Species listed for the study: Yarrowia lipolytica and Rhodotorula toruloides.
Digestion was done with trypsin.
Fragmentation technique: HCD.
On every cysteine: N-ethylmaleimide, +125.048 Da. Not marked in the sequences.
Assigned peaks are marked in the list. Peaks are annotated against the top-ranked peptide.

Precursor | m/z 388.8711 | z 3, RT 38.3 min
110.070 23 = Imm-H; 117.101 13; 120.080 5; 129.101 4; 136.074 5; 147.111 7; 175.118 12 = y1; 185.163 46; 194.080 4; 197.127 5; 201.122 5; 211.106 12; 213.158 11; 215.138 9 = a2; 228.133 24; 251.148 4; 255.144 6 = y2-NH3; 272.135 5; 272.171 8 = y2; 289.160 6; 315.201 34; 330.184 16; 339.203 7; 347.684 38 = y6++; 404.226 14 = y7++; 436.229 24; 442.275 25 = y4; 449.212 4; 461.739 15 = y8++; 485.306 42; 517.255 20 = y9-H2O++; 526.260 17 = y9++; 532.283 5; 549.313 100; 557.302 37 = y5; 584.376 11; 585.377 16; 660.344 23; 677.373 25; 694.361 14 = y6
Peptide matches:
1. LEDLHDGLPR (secure, 99%)
PTMs: none
Calculated monoisotopic mass: 1163.5935 Da
Precursor error: -1.7 ppm
Backbone bonds with an ion: 8 of 9
Protein's organism: Rhodotorula toruloides
Precursor neutral mass: 1163.591 Da
Order taken from the database: G7-L8